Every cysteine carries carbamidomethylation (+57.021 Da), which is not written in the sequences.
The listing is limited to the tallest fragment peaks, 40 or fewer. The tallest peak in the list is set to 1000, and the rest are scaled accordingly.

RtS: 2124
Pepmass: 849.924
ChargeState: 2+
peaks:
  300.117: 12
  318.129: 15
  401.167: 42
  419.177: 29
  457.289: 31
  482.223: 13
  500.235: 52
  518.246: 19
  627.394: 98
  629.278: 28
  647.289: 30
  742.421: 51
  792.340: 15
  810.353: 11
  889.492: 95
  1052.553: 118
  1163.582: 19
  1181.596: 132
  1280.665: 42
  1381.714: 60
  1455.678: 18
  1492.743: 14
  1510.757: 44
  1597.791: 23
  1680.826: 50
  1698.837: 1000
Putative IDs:
  TSETVQ[Deamidated]YFDGLGRPK | 0.99
Modified residues: deamidation on Q6
Explained intensity: 97%
Backbone bonds with an ion: 11 of 14
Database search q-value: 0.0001
Fragment ions:
- 300.117: b3-H2O
- 318.129: b3
- 401.167: b4-H2O
- 419.177: b4
- 457.289: y4
- 500.235: b5-H2O
- 518.246: b5
- 627.394: y6
- 629.278: b6-H2O
- 647.289: b6
- 742.421: y7
- 792.340: b7-H2O
- 810.353: b7
- 889.492: y8
- 1052.553: y9
- 1163.582: y10-H2O
- 1181.596: y10
- 1280.665: y11
- 1381.714: y12
- 1455.678: b13
- 1492.743: y13-H2O
- 1510.757: y13
- 1597.791: y14
- 1698.837: precursor

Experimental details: Derived from Chryseobacterium nematophagum. The sample: material: culture supernatant (secreted proteins); genotype: wild type; time: overnight culture; extract: TCA precipitation. The sample was digested using trypsin. Instrument used: timsTOF HT.